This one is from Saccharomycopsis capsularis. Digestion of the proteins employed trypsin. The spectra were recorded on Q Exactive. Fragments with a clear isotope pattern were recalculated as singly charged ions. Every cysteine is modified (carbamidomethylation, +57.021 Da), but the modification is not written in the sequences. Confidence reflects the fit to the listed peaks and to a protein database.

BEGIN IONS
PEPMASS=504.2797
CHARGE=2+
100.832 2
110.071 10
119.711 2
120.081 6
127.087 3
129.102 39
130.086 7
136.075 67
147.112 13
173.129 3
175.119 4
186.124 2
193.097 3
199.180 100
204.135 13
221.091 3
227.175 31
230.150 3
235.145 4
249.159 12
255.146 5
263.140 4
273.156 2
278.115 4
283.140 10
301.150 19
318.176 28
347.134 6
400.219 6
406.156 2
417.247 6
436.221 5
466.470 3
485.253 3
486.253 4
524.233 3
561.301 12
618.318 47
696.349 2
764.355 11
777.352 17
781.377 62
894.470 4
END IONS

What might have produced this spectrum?
1. ILYGGSVNGK (99%)

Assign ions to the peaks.
ion	m/z
y1 +K	147.112
y2 +G	204.135
y3 +N	318.176
y4 +V	417.247
y6 +GS	561.301
y7 +G	618.318
y8 +Y	781.377
y9 +L	894.470
b2 +IL	227.175
y1-H2O	129.102
y1-NH3	130.086
y2-H2O	186.124
y3-NH3	301.150
y4-NH3	400.219
y8-NH3	764.355
a2	199.180
internal YG-CO	193.097
internal YG	221.091
internal YGG	278.115
imm Y	136.075

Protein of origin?
Triosephosphate isomerase (DASC09_015520, A0AAV5QHG6, Saccharomycopsis crataegensis), residues 209 to 218.

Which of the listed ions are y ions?
y1, y2, y3, y4, y6, y7, y8 and y9.